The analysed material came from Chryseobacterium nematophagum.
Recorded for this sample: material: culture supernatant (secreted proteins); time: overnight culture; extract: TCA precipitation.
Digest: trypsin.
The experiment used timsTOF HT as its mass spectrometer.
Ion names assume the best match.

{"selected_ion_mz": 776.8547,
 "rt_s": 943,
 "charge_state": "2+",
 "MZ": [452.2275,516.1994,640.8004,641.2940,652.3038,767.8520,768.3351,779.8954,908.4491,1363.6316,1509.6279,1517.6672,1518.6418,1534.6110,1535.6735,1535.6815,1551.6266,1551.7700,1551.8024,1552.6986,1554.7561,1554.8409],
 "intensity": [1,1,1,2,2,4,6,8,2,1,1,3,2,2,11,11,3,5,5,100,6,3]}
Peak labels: 452.2275 -> y3 +YNR, 652.3038 -> y5 +AE, 908.4491 -> y7 +KQ, 640.8004 -> y10²⁺ +NEE, 516.1994 -> b5, 1363.6316 -> y11-H2O, 767.8520 -> precursor-H2O²⁺, 768.3351 -> precursor-NH3²⁺, 1552.6986 -> precursor
Shortlist:
* NGTNEEKQAEYNR - probable
Modified residues: none; Error: +2.2 ppm